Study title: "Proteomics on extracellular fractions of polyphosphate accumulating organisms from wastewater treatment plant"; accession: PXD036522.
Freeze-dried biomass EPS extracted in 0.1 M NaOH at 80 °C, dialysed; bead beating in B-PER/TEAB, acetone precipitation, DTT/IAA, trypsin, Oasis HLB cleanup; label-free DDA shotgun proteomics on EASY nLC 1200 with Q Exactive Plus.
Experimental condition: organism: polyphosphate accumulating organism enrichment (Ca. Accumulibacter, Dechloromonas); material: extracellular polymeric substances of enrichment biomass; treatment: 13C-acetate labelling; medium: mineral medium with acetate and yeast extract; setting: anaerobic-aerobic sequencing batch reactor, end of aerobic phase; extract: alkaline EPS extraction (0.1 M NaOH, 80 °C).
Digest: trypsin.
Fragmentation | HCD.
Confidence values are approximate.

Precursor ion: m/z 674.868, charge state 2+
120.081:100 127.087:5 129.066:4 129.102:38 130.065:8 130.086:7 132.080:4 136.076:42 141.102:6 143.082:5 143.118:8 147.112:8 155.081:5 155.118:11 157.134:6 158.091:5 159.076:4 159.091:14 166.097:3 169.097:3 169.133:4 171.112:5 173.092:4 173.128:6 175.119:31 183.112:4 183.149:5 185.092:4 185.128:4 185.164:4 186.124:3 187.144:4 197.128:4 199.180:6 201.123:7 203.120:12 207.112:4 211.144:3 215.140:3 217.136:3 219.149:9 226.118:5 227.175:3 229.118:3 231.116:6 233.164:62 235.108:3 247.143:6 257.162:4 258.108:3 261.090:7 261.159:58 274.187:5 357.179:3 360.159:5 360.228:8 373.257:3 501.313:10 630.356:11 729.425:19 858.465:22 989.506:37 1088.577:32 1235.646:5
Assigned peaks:
y1	175.119
y2	274.187
y3	373.257
y4	501.313
y5	630.356
y6	729.425
y7	858.465
y8	989.506
y9	1088.577
y10	1235.646
b2	261.159
b3	360.228
y1-NH3	158.091
y2-NH3	257.162
a2	233.164
internal EV-CO	201.123
internal VM-CO	203.120
internal FV-CO	219.149
internal EV	229.118
internal VM	231.116
internal FV	247.143
internal EQ	258.108
internal ME	261.090
internal VEQ	357.179
internal VME	360.159
immonium F	120.081
Rank 1: IFVMEVEQVVR
Confidence: confident, 99%
Other possibilities: none found
Monoisotopic mass: 1347.7221 Da
Matched intensity: 64%
Measured neutral mass: 1347.721 Da
Residues whose order the peaks leave open: none